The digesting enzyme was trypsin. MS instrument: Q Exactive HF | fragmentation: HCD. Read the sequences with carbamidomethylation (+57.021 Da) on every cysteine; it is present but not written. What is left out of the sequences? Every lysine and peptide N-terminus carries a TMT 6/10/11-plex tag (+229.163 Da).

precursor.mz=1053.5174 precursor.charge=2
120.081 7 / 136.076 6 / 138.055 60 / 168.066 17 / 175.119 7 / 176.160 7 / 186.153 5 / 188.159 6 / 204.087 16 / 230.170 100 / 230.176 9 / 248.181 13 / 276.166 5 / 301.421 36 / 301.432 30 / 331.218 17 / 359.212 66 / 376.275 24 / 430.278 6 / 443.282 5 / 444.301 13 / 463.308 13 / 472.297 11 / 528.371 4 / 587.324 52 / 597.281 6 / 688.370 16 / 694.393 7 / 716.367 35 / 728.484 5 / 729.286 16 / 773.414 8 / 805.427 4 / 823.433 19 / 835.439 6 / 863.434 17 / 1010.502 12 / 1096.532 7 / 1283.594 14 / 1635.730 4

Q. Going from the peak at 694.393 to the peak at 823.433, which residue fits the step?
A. Difference 129.040, in line with glutamate (E) (residue mass 129.043).

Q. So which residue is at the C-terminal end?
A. That is lysine (K).

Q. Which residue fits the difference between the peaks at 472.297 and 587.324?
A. For a gap of 115.027, the match is aspartate (D), with residue mass 115.027.

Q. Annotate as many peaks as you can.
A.
* 120.081 = imm. F
* 230.170 = whole tag
* 331.218 = a1
* 359.212 = b1
* 376.275 = y1
* 444.301 = a2
* 463.308 = y2
* 472.297 = b2
* 587.324 = b3
* 688.370 = a4
* 694.393 = y5
* 716.367 = b4
* 805.427 = y6-H2O
* 823.433 = y6
* 835.439 = a5
* 863.434 = b5
* 1010.502 = b6
* 1096.532 = y9
* 1283.594 = b9

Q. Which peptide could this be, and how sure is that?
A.
1. EIDEFFSADESGSSK, confident, 99%

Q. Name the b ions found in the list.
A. b1, b2, b3, b4, b5, b6 and b9.

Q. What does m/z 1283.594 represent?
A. At m/z 1283.594 the ion is b9, which denotes the first 9 residues (EIDEFFSAD), charge 1+.

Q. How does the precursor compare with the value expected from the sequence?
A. From the calculated m/z, 1053.5176, an error of -0.2 ppm follows.